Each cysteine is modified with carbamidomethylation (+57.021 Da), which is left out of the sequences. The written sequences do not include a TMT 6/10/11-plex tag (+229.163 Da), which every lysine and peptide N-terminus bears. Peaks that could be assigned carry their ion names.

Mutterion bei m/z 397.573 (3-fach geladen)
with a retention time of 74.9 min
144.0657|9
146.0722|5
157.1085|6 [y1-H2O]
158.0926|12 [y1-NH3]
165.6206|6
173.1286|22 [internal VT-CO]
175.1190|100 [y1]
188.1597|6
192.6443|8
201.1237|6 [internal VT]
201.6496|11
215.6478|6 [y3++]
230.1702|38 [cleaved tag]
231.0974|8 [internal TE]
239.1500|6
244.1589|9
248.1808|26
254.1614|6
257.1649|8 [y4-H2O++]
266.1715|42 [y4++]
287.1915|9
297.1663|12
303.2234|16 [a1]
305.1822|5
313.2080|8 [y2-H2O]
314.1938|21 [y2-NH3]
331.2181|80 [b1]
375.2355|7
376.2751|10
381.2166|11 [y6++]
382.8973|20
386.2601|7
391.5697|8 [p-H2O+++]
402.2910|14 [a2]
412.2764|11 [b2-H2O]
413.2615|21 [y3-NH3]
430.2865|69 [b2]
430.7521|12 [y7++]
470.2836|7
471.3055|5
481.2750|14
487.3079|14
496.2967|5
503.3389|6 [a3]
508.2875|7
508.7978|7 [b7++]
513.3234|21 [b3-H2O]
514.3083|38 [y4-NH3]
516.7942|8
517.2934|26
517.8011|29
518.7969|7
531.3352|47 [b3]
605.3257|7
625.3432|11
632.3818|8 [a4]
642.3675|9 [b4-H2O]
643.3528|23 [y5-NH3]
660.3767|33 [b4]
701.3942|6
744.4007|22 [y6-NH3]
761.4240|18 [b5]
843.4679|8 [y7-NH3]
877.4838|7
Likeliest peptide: TVTETVRR, 99%
Modified residues: only the fixed ones
Molecular formula: C47[13C]4H92N15[15N]O16
Calculated monoisotopic mass: 1189.6982 Da
Bonds covered: 6 of 7
Protein match: Phospholipid-transporting ATPase ABCA3 (ABCA3, Q99758)
Species: Homo sapiens

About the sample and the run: Source organism: Homo sapiens. Recorded for this sample: material: lung tissue; clinical group: never-smoker lung adenocarcinoma without EGFR or ALK alteration; extract: tryptic peptides, high-pH reversed-phase fraction, global proteome; fraction: 8. Proteins were cut into peptides with trypsin. MS2 spectra: HCD, acquired on Q Exactive.